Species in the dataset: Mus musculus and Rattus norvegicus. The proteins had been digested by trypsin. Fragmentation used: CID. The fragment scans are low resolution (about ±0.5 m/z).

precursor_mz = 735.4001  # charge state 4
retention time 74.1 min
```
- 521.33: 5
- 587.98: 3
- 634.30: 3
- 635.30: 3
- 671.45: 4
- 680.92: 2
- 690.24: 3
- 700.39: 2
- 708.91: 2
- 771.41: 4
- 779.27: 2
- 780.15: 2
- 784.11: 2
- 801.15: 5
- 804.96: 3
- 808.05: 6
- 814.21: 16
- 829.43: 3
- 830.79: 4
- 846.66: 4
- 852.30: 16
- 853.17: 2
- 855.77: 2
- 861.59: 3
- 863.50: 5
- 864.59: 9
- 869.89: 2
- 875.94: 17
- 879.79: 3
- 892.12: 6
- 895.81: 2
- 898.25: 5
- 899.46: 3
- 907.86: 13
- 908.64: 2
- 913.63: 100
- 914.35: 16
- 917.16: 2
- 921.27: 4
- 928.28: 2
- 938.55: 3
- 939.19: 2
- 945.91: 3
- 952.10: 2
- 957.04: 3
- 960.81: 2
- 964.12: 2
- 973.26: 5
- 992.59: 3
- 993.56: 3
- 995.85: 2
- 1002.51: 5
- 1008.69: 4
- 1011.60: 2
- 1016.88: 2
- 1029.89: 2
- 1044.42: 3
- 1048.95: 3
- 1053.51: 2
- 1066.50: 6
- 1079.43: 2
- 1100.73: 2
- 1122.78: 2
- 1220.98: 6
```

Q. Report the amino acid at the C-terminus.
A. It is lysine (K).

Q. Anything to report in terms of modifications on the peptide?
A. Yes - oxidation on M24.

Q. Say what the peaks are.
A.
* 634.30 = y5
* 814.21 = y20+++ or y13++
* 852.30 = y21+++
* 875.94 = y22+++
* 898.25 = y7
* 907.86 = b16++
* 913.63 = y23+++

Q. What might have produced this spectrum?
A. TVIANPVLYLNNHIHDILYTIVQM(ox)K [confident, 98%]

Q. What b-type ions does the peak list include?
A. b16.